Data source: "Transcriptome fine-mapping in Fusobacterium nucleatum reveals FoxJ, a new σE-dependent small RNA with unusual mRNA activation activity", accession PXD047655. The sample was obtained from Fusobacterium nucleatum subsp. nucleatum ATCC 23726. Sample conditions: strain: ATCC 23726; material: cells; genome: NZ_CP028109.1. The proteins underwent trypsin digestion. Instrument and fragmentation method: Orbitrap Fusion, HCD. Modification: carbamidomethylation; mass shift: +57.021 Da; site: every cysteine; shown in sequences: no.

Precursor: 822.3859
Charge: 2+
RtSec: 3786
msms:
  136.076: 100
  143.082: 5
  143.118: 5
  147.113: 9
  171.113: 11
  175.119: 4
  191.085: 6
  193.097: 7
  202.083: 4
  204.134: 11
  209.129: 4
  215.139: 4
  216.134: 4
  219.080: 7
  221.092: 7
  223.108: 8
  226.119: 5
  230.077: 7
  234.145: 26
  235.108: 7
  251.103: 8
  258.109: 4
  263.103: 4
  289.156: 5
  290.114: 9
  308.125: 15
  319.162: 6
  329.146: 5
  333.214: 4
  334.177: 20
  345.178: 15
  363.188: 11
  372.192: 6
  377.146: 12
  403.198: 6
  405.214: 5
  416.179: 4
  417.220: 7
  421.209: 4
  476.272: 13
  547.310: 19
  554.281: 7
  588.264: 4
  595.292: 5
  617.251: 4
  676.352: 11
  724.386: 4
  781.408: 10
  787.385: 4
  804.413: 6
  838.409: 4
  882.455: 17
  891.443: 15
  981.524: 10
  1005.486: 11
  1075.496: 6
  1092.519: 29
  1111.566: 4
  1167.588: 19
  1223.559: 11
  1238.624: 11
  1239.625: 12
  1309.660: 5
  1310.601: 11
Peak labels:
147.113,y1 +K
234.145,y2 +S
363.188,y3 +E
476.272,y4 +L
547.310,y5 +A
676.352,y6 +E
804.413,y7 +Q
891.443,y8 +S
1005.486,y9 +N
1092.519,y10 +S
1223.559,y11 +M
1310.601,y12 +S
171.113,b2 +IG
334.177,b3 +Y
421.209,b4 +S
216.134,y2-H2O
345.178,y3-H2O
787.385,y7-NH3
1075.496,y10-NH3
403.198,b4-H2O
143.118,a2
191.085,internal SM-CO
193.097,internal GY-CO
202.083,internal SN
219.080,internal SM
221.092,internal GY
223.108,internal YS-CO
251.103,internal YS
258.109,internal QE
290.114,internal GYS-H2O
308.125,internal GYS
329.146,internal QEA
416.179,internal SQEA
136.076,imm(Y)
Plausible peptides:
1. IGYSMSNSQEALESK	99%
Mods: none
Precursor mass error: +3.9 ppm
Intensity explained: 67%
Protein's organism: Fusobacterium nucleatum
Residues the ladder does not order: I1-G2